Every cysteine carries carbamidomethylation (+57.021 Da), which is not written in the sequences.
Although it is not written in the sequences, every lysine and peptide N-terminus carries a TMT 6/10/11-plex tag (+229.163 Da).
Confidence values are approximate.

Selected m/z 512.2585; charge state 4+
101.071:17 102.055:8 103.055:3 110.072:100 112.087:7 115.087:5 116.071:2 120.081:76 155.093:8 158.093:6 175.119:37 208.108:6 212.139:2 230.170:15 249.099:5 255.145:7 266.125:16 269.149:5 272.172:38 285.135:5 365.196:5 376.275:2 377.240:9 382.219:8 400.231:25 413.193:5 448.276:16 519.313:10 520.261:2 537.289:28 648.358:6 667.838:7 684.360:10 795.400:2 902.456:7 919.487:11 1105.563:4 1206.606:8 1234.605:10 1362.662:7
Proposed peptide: FAAERDWEQFHQPR
Match confidence: 0.99
Alternative assignments: -
PTMs: only the fixed ones | Molecular formula: C90[13C]4H133N26[15N]O25 | Precursor mass error: -1.1 ppm | Share of listed intensity explained: 91% | Bonds covered: 12 of 13 | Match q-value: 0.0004 | From protein: dCTP pyrophosphatase 1 (DCTPP1, Q9H773) | Organism: Homo sapiens | Precursor neutral mass: 2045.005 Da | Termini: one end was not made by the enzyme | Order taken from the database: R5-D6
Ion assignments: 101.071 = immonium Q; 102.055 = immonium E; 110.072 = immonium H; 112.087 = immonium R-NH3; 120.081 = immonium F; 158.093 = y1-NH3; 175.119 = y1; 230.170 = tag ion; 255.145 = y2-NH3; 266.125 = int HQ; 269.149 = y4(2+); 272.172 = y2; 285.135 = int FH; 377.240 = b1; 382.219 = y3-H2O; 400.231 = y3; 413.193 = int QFH; 448.276 = b2; 519.313 = b3; 520.261 = y4-NH3; 537.289 = y4; 648.358 = b4; 684.360 = y5; 902.456 = b6-NH3; 919.487 = b6; 1105.563 = b7; 1206.606 = a8; 1234.605 = b8; 1362.662 = b9

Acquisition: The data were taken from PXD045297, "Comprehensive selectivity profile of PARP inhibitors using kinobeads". The sample derives from Homo sapiens. Sample details: material: lysate mix of HEK293, K-562, HepG2 cells and placenta; method: kinobeads pull-down, TMT labelled. Digestion of the proteins employed trypsin.